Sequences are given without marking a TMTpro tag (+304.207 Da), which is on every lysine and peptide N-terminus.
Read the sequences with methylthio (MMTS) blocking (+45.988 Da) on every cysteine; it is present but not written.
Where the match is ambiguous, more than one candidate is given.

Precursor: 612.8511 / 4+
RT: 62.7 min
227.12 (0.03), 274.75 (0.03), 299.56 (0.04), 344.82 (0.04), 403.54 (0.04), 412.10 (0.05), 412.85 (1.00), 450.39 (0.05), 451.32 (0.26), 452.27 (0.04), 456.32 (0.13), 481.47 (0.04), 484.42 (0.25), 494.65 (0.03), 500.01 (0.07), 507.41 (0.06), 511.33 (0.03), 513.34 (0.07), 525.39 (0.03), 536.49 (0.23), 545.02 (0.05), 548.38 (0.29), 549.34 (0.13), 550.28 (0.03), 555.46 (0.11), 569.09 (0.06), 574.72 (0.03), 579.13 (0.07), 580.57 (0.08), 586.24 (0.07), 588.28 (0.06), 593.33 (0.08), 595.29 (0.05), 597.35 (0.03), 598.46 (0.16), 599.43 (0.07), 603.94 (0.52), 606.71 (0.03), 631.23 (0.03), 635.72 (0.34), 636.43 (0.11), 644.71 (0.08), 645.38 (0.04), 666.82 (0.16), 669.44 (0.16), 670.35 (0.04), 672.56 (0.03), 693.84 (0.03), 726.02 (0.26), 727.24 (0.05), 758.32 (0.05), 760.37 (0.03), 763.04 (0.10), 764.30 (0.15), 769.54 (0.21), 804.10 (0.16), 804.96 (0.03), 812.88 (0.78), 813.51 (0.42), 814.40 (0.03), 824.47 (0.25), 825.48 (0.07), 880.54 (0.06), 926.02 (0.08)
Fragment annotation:
- 412.85: y4 2+
- 451.32: y1
- 452.27: y1 M+1
- 456.32: y5 2+
- 555.46: b5 2+
- 598.46: y2
- 599.43: y2 M+1
- 669.44: b7 2+
- 726.02: b8 2+
- 769.54: b9 2+
- 804.10: b10-H2O 2+
- 812.88: b10 2+
- 824.47: y4
- 825.48: y4 M+1
- 926.02: b12 2+
Best hit: EGAKDIDISSPEFK
How sure: firm
Elemental formula: C91[13C]21H181N19[15N]6O34; Theoretical neutral mass: 2447.3729 Da; Error: +1.0 ppm; Matched intensity: 46%; Bonds covered: 7 of 13; Taxon: Homo sapiens; Neutral mass: 2447.375 Da; Stretches of unproven order: E1-D5, I6-D7, P11-E12

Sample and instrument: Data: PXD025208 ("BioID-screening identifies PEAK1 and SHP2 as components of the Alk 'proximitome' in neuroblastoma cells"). The sample material stems from Homo sapiens. The sample: strain: neuroblastoma cell line expressing inducible ALK-BirA*; material: cells; extract: streptavidin pull-down of biotinylated proteins. The protein sample was treated with trypsin for digestion. Fragmentation by CID; spectra measured on Orbitrap Fusion Lumos. The fragment scans are low resolution (about ±0.5 m/z).